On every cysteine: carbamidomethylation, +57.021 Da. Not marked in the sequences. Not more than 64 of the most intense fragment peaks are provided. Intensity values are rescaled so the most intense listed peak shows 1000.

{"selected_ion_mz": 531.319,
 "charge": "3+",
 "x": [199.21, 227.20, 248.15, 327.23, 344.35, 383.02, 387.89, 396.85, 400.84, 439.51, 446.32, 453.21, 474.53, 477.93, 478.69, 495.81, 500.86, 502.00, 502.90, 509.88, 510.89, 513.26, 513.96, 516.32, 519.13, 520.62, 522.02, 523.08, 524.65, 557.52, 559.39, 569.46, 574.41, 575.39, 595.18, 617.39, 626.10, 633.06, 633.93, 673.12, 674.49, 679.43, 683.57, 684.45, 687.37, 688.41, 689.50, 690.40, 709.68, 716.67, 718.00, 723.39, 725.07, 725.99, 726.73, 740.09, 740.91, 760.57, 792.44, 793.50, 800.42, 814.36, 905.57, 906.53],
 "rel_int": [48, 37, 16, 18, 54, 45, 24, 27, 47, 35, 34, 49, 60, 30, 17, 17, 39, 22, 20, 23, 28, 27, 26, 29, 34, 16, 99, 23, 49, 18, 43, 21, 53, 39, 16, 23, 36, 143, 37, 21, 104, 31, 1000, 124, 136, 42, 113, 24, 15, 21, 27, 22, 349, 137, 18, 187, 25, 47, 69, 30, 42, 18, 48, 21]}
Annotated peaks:
| m/z | ion |
|---|---|
| 446.32 | y(4) |
| 687.37 | y(6) +LQ |
| 800.42 | y(7) +I |
| 400.84 | y(7)²⁺ |
| 569.46 | y(10)²⁺ +HSL |
| 683.57 | y(12)²⁺ +DI |
| 740.09 | y(13)²⁺ +L |
| 227.20 | b(2) +LL |
| 679.43 | b(6) |
| 792.44 | b(7) +L |
| 396.85 | b(7)²⁺ |
| 905.57 | b(8) +I |
| 453.21 | b(8)²⁺ |
| 509.88 | b(9)²⁺ +L |
| 723.39 | b(13)²⁺ |
| 674.49 | y(12)-H2O²⁺ |
| 199.21 | a(2) |
| 688.41 | y(6) isotope |
| 793.50 | b(7) isotope |
| 906.53 | b(8) isotope |
Call: LLDIHSLILQEGIK [0.99]
Mods: none; Share of listed intensity explained: 49%; Protein: Glutathione synthetase (KP509_12G085000, A0A8T2TRH1); Neutral mass: 1590.935 Da

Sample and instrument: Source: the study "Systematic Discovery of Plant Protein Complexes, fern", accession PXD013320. This sample is of Ceratopteris richardii origin. Digest: trypsin. The measurements were made on Orbitrap Fusion. Fragment tolerance: 0.5 m/z.